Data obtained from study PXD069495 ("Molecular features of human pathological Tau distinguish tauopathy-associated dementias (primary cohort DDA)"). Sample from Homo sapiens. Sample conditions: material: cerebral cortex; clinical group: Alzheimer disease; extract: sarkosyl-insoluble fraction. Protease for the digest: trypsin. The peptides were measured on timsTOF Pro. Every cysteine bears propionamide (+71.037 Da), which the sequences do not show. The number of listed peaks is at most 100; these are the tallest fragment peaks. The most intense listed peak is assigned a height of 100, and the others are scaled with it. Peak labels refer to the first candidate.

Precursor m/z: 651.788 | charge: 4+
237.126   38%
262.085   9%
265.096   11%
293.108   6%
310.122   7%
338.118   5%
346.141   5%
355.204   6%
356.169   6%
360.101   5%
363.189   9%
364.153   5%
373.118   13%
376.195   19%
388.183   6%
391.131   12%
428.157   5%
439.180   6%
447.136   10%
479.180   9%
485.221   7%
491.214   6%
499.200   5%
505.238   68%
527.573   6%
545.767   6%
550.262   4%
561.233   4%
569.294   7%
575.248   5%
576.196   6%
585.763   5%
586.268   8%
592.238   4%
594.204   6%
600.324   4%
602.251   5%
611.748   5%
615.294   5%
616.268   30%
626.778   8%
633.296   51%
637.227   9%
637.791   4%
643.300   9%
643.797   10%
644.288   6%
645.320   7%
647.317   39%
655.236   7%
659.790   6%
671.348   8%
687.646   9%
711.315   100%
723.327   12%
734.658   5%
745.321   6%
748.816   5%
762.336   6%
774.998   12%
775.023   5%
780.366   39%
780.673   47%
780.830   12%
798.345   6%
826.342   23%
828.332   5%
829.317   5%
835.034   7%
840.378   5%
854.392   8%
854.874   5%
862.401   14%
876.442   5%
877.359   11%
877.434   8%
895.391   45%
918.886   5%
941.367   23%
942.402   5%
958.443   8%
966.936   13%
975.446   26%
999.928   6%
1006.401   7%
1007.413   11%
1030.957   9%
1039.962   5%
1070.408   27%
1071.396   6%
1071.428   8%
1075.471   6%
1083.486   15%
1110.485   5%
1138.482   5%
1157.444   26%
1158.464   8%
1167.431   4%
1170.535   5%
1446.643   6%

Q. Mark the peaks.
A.
| m/z | ion |
|---|---|
| 376.195 | y3 |
| 505.238 | y4 |
| 633.296 | y5 |
| 780.366 | y6 |
| 895.391 | y7 |
| 1138.482 | y9 |
| 748.816 | y12 2+ |
| 798.345 | y13 2+ |
| 862.401 | y14 2+ |
| 975.446 | y16 2+ |
| 1039.962 | y17 2+ |
| 1083.486 | y18 2+ |
| 780.673 | y19 3+ |
| 835.034 | y20 3+ |
| 655.236 | b5 |
| 527.573 | b13 3+ |
| 615.294 | y5-H2O |
| 616.268 | y5-NH3 |
| 1007.413 | y8-NH3 |
| 561.233 | y9-NH3 2+ |
| 966.936 | y16-NH3 2+ |
| 1030.957 | y17-H2O 2+ |
| 637.227 | b5-H2O |
| 237.126 | a2 |
| 262.085 | internal-CS |
| 310.122 | internal-YC-CO |
| 338.118 | internal-YC |
| 373.118 | internal-CSE-H2O |
| 391.131 | internal-CSE |
| 569.294 | internal-PEKVD |

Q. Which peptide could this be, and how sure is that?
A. {"TYCSEPEKVDKDNEDFQESNR": 0.99}
Probably mixed in: FSEDDPEYM[Oxidation]R, charge 2, m/z 652.76; its peaks: b3 364.153, b4 479.180, y3 485.221, b5 594.204, y5 711.315, y6 826.342, y7 941.367, y8 1070.408, y9 1157.444